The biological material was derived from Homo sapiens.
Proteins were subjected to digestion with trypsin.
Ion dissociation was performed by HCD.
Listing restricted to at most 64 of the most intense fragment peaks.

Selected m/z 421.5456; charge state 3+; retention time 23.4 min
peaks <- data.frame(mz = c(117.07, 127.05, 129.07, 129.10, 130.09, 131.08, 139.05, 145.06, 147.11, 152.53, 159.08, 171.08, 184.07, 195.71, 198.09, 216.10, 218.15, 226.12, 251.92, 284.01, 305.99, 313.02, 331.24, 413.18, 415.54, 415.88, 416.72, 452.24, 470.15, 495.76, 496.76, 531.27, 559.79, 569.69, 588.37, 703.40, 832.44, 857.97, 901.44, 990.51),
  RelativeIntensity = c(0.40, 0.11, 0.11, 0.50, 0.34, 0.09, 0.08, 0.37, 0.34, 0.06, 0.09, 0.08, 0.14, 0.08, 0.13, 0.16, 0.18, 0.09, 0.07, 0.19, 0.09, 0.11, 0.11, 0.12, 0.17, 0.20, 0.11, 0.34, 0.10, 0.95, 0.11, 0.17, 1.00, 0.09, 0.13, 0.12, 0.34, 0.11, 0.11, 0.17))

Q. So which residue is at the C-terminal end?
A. It is lysine (K).

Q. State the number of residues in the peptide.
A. 13 residues in total.

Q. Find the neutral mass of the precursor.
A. Take the m/z, subtract 1.00728, multiply what remains by 3, and you get 1261.615 Da.

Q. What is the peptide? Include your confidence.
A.
* GSGASAEDKELAK | very strong

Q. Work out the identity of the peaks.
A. {"117.07": "a2", "127.05": "b2-H2O", "129.07": "GA internal", "129.10": "y1-H2O", "130.09": "y1-NH3", "131.08": "AS-CO internal", "145.06": "b2", "147.11": "y1", "159.08": "AS internal", "184.07": "b3-H2O", "198.09": "SGA-H2O internal", "216.10": "SGA internal", "218.15": "y2", "331.24": "y3", "413.18": "b6-H2O", "415.54": "prec-H2O³⁺", "415.88": "prec-NH3³⁺", "416.72": "y7²⁺", "452.24": "y8²⁺", "495.76": "y9²⁺", "531.27": "y10²⁺", "559.79": "y11²⁺", "588.37": "y5", "703.40": "y6", "832.44": "y7", "990.51": "y9"}

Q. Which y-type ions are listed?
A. y1, y2, y3, y5, y6, y7, y8, y9, y10 and y11.

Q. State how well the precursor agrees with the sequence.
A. Error in ppm: 0.0 (calculated m/z 421.5456).